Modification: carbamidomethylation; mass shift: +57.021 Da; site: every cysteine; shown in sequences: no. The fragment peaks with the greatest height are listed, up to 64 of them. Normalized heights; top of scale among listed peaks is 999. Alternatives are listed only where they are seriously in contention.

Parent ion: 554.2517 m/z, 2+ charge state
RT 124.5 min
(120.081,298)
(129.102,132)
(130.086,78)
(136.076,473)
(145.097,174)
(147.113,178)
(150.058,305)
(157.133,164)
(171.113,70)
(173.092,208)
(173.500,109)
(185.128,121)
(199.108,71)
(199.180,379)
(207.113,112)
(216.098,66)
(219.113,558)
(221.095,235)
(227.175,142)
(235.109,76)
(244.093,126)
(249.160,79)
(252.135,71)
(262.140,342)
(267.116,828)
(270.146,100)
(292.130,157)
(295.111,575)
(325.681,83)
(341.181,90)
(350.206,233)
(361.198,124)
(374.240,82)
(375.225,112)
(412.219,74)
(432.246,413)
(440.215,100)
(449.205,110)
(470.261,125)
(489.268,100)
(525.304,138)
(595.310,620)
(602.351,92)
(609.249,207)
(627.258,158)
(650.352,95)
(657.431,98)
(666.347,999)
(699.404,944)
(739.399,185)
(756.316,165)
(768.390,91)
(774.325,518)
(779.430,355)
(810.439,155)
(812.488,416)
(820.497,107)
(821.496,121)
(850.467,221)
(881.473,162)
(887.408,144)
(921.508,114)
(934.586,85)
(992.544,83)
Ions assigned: 120.081 immonium F, 150.058 y1, 221.095 y2, 609.249 b6-H2O, 627.258 b6, 756.316 b7-H2O, 774.325 b7, 887.408 b8
Match: HGMEATFLAM
Probability: 75%
Next best: something unlisted, 25%

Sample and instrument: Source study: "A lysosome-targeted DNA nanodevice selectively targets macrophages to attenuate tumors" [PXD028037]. Organism(s): Mus musculus. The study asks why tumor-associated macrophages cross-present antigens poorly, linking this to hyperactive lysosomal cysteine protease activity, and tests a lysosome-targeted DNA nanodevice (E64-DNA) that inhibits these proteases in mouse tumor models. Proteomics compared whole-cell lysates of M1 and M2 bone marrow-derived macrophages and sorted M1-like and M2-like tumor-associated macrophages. Cleavage enzyme: trypsin. Instrument: Orbitrap Fusion Lumos (fragmentation by HCD).